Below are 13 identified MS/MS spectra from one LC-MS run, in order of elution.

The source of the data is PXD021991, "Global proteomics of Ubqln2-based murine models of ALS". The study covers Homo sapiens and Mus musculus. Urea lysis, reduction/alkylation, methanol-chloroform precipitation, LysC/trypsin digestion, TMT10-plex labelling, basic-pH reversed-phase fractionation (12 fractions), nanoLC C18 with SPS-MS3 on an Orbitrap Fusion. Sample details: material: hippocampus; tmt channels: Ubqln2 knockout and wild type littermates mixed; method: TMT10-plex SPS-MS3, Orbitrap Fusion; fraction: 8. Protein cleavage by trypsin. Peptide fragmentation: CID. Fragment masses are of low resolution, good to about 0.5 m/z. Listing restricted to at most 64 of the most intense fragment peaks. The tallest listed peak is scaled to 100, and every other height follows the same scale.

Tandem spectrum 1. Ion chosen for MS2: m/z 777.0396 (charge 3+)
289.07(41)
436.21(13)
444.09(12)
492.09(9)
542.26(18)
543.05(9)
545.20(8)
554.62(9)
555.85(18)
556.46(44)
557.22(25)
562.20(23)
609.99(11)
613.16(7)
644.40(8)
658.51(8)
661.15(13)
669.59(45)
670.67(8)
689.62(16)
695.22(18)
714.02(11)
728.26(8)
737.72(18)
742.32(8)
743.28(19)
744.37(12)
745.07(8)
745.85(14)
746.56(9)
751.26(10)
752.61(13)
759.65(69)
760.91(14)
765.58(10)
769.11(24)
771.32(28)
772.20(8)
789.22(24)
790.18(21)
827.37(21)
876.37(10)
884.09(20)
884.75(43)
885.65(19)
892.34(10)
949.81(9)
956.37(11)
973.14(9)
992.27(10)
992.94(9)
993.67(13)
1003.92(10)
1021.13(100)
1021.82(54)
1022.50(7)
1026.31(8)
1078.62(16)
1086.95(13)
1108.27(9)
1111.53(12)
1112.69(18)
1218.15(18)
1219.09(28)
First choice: (tmt)-RFQQPPQPEGEEDASDGGR (confidence 98%)
Chemical formula: C94[13C]4H150N29[15N]O36
Intensity explained: 33%
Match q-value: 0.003
Protein match: RNA cytosine C(5)-methyltransferase NSUN2 (Nsun2, Q1HFZ0)
Protein positions: 9-27
What each peak is: 289.07 [y3], 562.20 [y6], 992.27 [y10], 609.99 [y12^2+], 661.15 [b3], 492.09 [b6^2+], 1111.53 [b7], 556.46 [b7^2+], 669.59 [b9^2+], 884.75 [b13^2+], 1021.13 [b16^2+], 545.20 [y6-NH3], 789.22 [b4 or y8-NH3]

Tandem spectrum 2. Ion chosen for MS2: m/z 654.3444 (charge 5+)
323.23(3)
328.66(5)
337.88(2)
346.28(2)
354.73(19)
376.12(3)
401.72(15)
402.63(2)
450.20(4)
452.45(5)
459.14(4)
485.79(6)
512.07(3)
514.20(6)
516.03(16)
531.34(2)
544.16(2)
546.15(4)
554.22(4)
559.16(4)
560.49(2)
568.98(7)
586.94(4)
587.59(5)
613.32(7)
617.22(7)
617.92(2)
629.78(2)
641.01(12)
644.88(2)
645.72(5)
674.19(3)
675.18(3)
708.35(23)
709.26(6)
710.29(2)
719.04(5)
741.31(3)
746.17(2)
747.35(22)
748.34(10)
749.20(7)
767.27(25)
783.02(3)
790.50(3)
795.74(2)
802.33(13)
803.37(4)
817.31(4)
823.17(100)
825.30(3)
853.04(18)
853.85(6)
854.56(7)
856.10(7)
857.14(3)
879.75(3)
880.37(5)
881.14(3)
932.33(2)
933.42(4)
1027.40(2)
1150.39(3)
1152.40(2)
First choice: (tmt)-QTSQQPAGPPAQQRPPPQGGPPQPGPGPQR (confidence 90%)
Chemical formula: C138[13C]4H224N45[15N]O43
Intensity explained: 48%
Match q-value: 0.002
What each peak is: 554.22 [y5], 708.35 [y7], 354.73 [y7^2+], 933.42 [y9], 516.03 [y10^2+], 823.17 [y25^3+], 459.14 [b2], 802.33 [b5], 401.72 [b5^2+], 1027.40 [b8], 853.04 [b14^2+], 709.26 [y7 isotope], 803.37 [b5 isotope]

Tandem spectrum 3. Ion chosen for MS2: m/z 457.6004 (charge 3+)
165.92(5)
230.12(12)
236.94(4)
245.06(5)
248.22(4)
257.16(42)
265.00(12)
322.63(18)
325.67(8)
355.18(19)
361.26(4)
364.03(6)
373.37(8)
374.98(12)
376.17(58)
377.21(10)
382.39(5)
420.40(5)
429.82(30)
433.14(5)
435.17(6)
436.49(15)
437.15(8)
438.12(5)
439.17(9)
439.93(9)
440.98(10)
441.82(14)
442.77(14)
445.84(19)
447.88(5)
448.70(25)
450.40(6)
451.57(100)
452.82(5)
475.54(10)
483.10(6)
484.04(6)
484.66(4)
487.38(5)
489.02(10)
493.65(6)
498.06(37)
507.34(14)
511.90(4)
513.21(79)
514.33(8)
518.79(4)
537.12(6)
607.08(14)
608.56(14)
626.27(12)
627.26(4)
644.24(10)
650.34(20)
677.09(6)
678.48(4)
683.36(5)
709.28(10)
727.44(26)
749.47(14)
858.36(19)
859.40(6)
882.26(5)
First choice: (tmt)-GPELTMHK(tmt) (confidence 98%)
Chemical formula: C55[13C]8H105N13[15N]2O16S
Intensity explained: 51%
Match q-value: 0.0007
Protein match: Neutral alpha-glucosidase C (Ganc, Q8BVW0)
Protein positions: 504-511
What each peak is: 376.17 [y1], 644.24 [y3], 322.63 [y3^2+], 373.37 [y4^2+], 626.27 [b4], 498.06 [b7^2+], 709.28 [b5-H2O], 355.18 [b5-H2O^2+], 257.16 [y2^2+ or b3^2+], 429.82 [y5^2+ or b6^2+], 513.21 [y2 or b3], 858.36 [b6 or y5], 451.57 [precursor-H2O^3+], 377.21 [y1 isotope]

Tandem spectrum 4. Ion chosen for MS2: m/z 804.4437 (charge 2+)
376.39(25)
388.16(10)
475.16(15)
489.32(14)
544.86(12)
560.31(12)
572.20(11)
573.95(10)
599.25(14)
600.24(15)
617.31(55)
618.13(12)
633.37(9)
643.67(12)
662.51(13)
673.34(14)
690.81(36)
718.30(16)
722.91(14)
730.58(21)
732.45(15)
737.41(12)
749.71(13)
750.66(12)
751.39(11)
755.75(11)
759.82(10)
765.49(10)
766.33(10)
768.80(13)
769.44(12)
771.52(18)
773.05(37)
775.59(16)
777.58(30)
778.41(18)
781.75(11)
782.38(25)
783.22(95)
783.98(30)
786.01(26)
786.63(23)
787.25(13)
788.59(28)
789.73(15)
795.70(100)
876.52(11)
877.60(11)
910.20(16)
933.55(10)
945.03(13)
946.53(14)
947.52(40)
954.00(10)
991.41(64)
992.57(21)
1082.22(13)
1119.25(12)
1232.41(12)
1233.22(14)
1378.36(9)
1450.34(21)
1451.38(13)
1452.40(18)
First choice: (tmt)-SASWGSADQLK(tmt) (confidence 99%)
Chemical formula: C65[13C]8H116N16[15N]2O22
Intensity explained: 32%
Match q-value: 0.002
What each peak is: 376.39 [y1], 489.32 [y2], 617.31 [y3], 732.45 [y4], 947.52 [y7], 388.16 [b2], 475.16 [b3], 718.30 [b5], 876.52 [b7], 991.41 [b8], 633.37 [a4], 795.70 [precursor-H2O^2+], 618.13 [y3 isotope], 992.57 [b8 isotope]

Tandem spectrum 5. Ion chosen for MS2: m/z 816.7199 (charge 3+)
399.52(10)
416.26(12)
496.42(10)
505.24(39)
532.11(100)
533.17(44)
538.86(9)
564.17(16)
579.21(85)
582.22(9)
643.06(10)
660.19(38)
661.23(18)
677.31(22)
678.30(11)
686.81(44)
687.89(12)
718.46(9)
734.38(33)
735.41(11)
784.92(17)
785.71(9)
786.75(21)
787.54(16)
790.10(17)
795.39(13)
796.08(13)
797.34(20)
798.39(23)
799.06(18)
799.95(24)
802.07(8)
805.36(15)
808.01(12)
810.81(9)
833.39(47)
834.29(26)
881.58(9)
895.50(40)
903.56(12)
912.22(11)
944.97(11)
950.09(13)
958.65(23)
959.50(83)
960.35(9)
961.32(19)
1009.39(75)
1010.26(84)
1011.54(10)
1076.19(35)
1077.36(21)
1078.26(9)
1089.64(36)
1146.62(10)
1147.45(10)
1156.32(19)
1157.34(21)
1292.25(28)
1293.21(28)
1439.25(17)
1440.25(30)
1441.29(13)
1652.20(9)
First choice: (tmt)-C(cam)SSIGVQDSEFPDHQPYPR (confidence 99%)
Chemical formula: C103[13C]4H159N28[15N]O35S
Intensity explained: 52%
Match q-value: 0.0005
Protein match: Disks large-associated protein 2 (Dlgap2, Q8BJ42)
Protein positions: 718-736
What each peak is: 532.11 [y4], 660.19 [y5], 797.34 [y6], 912.22 [y7], 1009.39 [y8], 505.24 [y8^2+], 1156.32 [y9], 579.21 [y9^2+], 686.81 [y11^2+], 564.17 [b3], 677.31 [b4], 734.38 [b5], 833.39 [b6], 961.32 [b7], 1076.19 [b8], 582.22 [b9^2+], 958.65 [b15^2+], 805.36 [a6], 643.06 [y10^2+ or y5-NH3], 810.81 [precursor-H2O^3+], 533.17 [y4 isotope], 661.23 [y5 isotope], 678.30 [b4 isotope], 735.41 [b5 isotope], 834.29 [b6 isotope], 1077.36 [b8 isotope]

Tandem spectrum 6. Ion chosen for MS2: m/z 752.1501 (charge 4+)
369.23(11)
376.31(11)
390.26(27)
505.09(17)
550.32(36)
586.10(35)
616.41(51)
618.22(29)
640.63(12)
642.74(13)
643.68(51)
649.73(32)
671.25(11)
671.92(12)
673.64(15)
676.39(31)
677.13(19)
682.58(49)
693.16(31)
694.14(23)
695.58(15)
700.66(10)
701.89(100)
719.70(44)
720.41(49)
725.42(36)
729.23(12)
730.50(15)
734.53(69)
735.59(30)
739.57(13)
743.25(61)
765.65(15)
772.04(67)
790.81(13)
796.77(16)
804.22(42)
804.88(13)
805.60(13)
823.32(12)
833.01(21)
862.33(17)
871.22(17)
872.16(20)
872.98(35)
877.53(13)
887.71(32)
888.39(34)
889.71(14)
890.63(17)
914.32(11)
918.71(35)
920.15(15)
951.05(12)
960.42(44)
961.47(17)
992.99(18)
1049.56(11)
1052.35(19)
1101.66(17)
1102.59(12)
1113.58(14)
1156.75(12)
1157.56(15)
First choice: (tmt)-ATGPETAGGGAAGGGGGYRPIIQSPGYK(tmt) (confidence 90%)
Chemical formula: C126[13C]8H211N35[15N]2O41
Intensity explained: 17%
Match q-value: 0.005
Protein match: Proline-rich protein 12 (Prr12, E9PYL2)
Protein positions: 360-387
What each peak is: 376.31 [y1], 693.16 [y4], 616.41 [y9^2+], 833.01 [y13^2+], 918.71 [y16^2+], 914.32 [b8], 642.74 [b14^2+], 671.25 [b15^2+], 888.39 [b19^2+], 992.99 [b21^2+], 1049.56 [b22^2+], 1113.58 [b23^2+], 1157.56 [b24^2+]

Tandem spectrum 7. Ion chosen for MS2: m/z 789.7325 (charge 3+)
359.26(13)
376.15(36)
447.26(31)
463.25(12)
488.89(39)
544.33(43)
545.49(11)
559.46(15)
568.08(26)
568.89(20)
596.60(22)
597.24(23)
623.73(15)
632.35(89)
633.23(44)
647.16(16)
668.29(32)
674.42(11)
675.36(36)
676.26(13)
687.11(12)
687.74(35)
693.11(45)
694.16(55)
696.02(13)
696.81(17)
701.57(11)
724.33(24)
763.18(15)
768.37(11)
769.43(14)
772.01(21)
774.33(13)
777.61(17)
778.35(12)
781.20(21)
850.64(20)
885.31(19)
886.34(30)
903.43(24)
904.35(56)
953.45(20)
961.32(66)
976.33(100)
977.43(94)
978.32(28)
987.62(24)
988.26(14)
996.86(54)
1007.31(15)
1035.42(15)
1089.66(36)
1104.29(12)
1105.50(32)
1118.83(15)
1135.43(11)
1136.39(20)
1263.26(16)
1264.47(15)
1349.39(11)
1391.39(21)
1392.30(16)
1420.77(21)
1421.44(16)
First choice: (tmt)-TSYSPGGQGAGAQPDMWAK(tmt) (confidence 90%)
Chemical formula: C98[13C]8H161N25[15N]2O32S
Intensity explained: 32%
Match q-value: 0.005
Protein match: Prickle-like protein 2 (Prickle2, Q80Y24)
Protein positions: 426-444
What each peak is: 376.15 [y1], 447.26 [y2], 976.33 [y6], 488.89 [y6^2+], 850.64 [y15^2+], 668.29 [b4], 1007.31 [b8], 1135.43 [b10], 568.08 [b10^2+], 597.24 [b11^2+], 632.35 [b12^2+], 961.32 [b17^2+], 996.86 [b18^2+]

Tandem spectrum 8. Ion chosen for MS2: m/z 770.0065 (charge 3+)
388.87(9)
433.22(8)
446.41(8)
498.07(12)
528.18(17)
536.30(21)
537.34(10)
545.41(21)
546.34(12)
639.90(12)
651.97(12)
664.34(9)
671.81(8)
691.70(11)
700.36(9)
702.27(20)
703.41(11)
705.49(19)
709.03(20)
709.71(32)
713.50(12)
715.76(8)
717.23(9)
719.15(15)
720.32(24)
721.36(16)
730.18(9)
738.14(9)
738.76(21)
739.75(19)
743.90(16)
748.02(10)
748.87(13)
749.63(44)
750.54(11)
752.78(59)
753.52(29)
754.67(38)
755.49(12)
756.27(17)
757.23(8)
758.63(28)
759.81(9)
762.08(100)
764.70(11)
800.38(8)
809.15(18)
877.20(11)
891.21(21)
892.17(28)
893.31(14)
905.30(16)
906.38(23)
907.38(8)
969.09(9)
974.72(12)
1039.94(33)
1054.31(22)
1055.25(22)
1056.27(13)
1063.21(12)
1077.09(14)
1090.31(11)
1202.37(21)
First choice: (tmt)-SDETGWTTFYDYDHEGR (confidence 90%)
Chemical formula: C99[13C]4H139N24[15N]O36
Intensity explained: 17%
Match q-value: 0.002
What each peak is: 498.07 [y4], 388.87 [y6^2+], 891.21 [y7], 446.41 [y7^2+], 1054.31 [y8], 651.97 [y10^2+], 702.27 [y11^2+], 719.15 [b5], 905.30 [b6], 709.71 [b10^2+], 974.72 [b14^2+], 545.41 [b8-H2O^2+]

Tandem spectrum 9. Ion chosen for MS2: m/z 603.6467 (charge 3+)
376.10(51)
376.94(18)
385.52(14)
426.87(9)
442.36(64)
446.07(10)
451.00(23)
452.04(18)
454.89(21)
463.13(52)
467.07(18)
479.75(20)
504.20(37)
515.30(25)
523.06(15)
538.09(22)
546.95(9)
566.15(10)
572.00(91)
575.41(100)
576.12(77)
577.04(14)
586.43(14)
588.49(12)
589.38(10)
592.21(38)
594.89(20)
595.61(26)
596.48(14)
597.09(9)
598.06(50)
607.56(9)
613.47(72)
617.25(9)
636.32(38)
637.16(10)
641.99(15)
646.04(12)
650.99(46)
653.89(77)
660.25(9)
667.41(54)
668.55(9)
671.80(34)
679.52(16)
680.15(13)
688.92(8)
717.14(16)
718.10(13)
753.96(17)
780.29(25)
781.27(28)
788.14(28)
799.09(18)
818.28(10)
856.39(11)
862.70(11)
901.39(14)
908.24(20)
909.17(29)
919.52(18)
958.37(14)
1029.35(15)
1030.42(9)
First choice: (tmt)-DLENSLQIEAYER (confidence 90%)
Chemical formula: C75[13C]4H126N19[15N]O28
Intensity explained: 29%
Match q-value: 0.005
Protein match: Serine/threonine-protein kinase MRCK beta (Cdc42bpb, Q7TT50)
Protein positions: 433-445
What each peak is: 467.07 [y3], 538.09 [y4], 780.29 [y6], 908.24 [y7], 454.89 [y7^2+], 788.14 [b5], 901.39 [b6], 1029.35 [b7], 515.30 [b7^2+], 572.00 [b8^2+], 636.32 [b9^2+], 671.80 [b10^2+], 442.36 [b6-H2O^2+], 667.41 [y5 or y11-H2O^2+], 1030.42 [b7 isotope]

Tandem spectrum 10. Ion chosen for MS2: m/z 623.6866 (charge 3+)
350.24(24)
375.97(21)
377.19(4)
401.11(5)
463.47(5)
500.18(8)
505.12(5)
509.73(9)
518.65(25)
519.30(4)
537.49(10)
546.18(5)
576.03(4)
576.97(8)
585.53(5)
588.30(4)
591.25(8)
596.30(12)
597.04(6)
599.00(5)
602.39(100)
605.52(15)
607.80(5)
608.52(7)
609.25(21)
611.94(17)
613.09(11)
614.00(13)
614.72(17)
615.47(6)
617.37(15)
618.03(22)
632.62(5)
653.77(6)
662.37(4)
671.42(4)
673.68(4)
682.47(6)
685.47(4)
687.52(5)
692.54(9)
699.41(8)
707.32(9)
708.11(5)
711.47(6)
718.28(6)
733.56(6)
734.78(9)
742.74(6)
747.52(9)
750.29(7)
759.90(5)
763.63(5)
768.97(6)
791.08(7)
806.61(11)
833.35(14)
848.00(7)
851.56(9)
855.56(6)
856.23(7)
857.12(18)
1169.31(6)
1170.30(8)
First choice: (tmt)-EM(ox)LVDGQTHLVLIR (confidence 99%)
Chemical formula: C79[13C]4H142N21[15N]O24S
Intensity explained: 23%
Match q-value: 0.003
What each peak is: 401.11 [y3], 500.18 [y4], 750.29 [y6], 375.97 [y6^2+], 851.56 [y7], 518.65 [y9^2+], 682.47 [y12^2+], 718.28 [b4], 833.35 [b5], 685.47 [b10^2+], 734.78 [b11^2+], 848.00 [b13^2+], 596.30 [y5-NH3], 591.25 [a3], 509.73 [b7^2+ or y9-H2O^2+]

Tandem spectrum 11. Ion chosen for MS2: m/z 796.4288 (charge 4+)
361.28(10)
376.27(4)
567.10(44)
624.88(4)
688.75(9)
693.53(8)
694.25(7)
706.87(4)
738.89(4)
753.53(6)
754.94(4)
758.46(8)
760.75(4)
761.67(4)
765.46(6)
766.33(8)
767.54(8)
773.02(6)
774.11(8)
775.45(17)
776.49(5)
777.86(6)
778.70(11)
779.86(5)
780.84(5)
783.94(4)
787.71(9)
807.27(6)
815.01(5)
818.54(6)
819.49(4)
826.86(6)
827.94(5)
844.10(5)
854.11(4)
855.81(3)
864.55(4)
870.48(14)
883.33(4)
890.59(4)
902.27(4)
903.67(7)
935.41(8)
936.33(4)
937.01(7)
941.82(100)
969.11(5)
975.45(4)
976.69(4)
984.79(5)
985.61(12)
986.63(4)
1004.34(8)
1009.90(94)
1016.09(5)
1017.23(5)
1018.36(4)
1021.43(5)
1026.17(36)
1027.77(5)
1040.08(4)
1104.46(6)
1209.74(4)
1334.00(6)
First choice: (tmt)-MPC(cam)FPIESK(tmt)EEEDK(tmt)AEQAK(tmt) (confidence 99%)
Chemical formula: C128[13C]16H232N28[15N]4O43S2
Intensity explained: 44%
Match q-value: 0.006
Protein match: Microtubule-associated protein 2 (Map2, P20357)
Protein positions: 757-775
What each peak is: 376.27 [y1], 775.45 [y5], 567.10 [y6^2+], 688.75 [y8^2+], 753.53 [y9^2+], 1040.08 [y12^2+], 1209.74 [y15^2+], 941.82 [y18^3+], 361.28 [b1], 765.46 [b4], 975.45 [b6], 1026.17 [b13^2+], 870.48 [b16^3+], 758.46 [y5-NH3], 766.33 [b9-H2O^2+ or b9-NH3^2+], 776.49 [y5 isotope]

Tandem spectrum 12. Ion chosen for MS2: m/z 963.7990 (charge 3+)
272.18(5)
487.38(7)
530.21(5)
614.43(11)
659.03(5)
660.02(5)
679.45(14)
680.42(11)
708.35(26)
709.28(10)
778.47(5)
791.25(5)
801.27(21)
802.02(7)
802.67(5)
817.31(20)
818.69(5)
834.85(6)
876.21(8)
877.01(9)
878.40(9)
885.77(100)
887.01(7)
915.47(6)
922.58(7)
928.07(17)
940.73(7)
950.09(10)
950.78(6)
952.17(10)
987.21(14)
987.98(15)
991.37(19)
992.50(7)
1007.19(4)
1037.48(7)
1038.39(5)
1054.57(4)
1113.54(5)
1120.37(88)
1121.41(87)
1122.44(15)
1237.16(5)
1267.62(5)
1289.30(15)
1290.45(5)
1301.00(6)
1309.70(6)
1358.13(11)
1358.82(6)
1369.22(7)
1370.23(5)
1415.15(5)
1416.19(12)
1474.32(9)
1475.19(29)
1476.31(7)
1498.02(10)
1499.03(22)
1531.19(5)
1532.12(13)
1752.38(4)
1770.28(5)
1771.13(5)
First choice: (tmt)-AELAYTLEPAGEGPGGC(cam)GLGTEEEPR (confidence 90%)
Chemical formula: C120[13C]4H194N31[15N]O45S
Intensity explained: 47%
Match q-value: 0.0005
Protein match: Transmembrane protein 132A (Tmem132a, Q922P8)
Protein positions: 199-224
What each peak is: 530.21 [y4], 659.03 [y5], 817.31 [y7], 987.21 [y9], 679.45 [y13^2+], 708.35 [y14^2+], 801.27 [y16^2+], 885.77 [y18^2+], 950.09 [y19^2+], 614.43 [b4], 878.40 [b6], 991.37 [b7], 1120.37 [b8], 952.17 [b17^2+], 1309.70 [b24^2+], 1358.13 [b25^2+], 876.21 [y18-H2O^2+], 940.73 [y19-H2O^2+], 992.50 [b7 isotope]

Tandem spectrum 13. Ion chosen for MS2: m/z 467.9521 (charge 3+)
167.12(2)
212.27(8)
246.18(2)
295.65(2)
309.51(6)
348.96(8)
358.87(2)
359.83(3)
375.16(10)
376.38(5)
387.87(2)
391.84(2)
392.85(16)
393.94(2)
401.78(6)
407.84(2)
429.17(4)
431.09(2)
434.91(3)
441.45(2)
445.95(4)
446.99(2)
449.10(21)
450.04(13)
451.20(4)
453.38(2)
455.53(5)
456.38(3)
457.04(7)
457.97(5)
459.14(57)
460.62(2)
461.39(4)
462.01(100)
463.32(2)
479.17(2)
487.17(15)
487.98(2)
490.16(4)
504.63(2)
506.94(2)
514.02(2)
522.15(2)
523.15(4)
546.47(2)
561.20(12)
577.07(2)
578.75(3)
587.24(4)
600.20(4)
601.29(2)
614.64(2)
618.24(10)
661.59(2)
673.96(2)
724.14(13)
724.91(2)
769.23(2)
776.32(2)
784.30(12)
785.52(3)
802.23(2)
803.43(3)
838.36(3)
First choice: (tmt)-LFQPSIQLAR (confidence 98%)
Chemical formula: C62[13C]4H109N16[15N]O16
Intensity explained: 43%
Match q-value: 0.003
What each peak is: 487.17 [y4], 784.30 [y7], 392.85 [y7^2+], 490.16 [b2], 618.24 [b3], 401.78 [b5^2+], 578.75 [b8^2+], 449.10 [b6-H2O^2+], 462.01 [precursor-H2O^3+], 487.98 [y4 isotope]